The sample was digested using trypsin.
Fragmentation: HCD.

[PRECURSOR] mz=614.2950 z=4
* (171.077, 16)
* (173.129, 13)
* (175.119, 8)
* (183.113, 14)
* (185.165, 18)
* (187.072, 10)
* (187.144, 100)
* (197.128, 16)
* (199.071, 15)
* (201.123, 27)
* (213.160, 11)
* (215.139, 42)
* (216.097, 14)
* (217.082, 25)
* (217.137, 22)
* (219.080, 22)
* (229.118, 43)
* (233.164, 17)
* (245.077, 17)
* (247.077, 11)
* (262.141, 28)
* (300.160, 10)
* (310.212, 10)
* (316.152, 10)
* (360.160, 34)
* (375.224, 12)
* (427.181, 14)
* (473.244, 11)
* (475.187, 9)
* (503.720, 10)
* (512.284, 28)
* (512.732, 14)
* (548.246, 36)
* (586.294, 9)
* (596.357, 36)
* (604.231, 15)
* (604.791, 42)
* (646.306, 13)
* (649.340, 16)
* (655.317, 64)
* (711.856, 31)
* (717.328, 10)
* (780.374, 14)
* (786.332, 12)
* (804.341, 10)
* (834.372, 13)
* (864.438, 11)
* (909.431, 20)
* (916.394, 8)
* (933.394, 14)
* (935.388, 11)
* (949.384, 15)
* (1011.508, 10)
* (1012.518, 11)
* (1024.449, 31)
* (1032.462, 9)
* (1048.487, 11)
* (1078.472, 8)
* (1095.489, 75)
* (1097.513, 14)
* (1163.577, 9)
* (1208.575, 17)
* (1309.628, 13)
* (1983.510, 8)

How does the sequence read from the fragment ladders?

The neutral mass is 2453.151 Da for the 4+ precursor at m/z 614.2950.

The y ions, taken from the C-terminus, build up from water plus a proton (19.018):
y2 262.141: +243.123 = a gap that could be D + K, or R + S
y3 375.224: +113.083 = L/I
y4 512.284: +137.060 = H
y5 649.340: +137.056 = H
y6 780.374: +131.034 = M
y7 909.431: +129.057 = E
y8 1024.449: +115.018 = D
y9 1095.489: +71.040 = A
y10 1208.575: +113.086 = L/I
y11 1309.628: +101.053 = T
Between the last y ion and the whole peptide (MH+): 1144.53 = a stretch that the mass alone does not identify

b ions: N-terminus first, starting mass one proton (1.007):
b2 229.118: +228.111 = a gap that could be D + L/I, or E + V, or M + P
b3 360.160: +131.042 = M
b4 473.244: +113.084 = L/I
b? 804.341: +331.097 = a stretch that the mass alone does not identify
b? 933.394: +129.053 = E
b? 1032.462: +99.068 = V

The complement of y 1309.628 lies 113.08 from b 1032.462: L/I

That gives {228.111}ML{331.097}EVLTLADEMHHL{243.123}; these steps do not settle the rest. Any L could be I.

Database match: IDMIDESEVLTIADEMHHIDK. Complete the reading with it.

228.111 = ID (calculated 228.111)
331.097 = DES (calculated 331.102)
243.123 = DK (calculated 243.122)
The whole peptide comes to 2453.145 Da, against 2453.151 measured.

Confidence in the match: secure
What each peak is: 185.165 -> internal VL-CO; 187.072 -> internal AD; 187.144 -> internal LT-CO; 197.128 -> internal LT-H2O; 199.071 -> internal ES-H2O; 201.123 -> a2; 213.160 -> internal VL; 215.139 -> internal LT; 217.082 -> internal ES; 219.080 -> internal DM-CO; 229.118 -> b2; 245.077 -> internal DE; 247.077 -> internal DM; 262.141 -> y2; 316.152 -> internal SEV; 360.160 -> b3; 375.224 -> y3; 473.244 -> b4; 475.187 -> internal DMID; 503.720 -> y8-H2O²⁺; 512.284 -> y4; 512.732 -> y8²⁺; 548.246 -> y9²⁺; 604.791 -> y10²⁺; 646.306 -> y11-H2O²⁺; 649.340 -> y5; 655.317 -> y11²⁺; 711.856 -> y12²⁺; 780.374 -> y6; 786.332 -> b7-H2O; 804.341 -> b7; 909.431 -> y7; 933.394 -> b8; 1024.449 -> y8; 1032.462 -> b9; 1078.472 -> y9-NH3; 1095.489 -> y9; 1208.575 -> y10; 1309.628 -> y11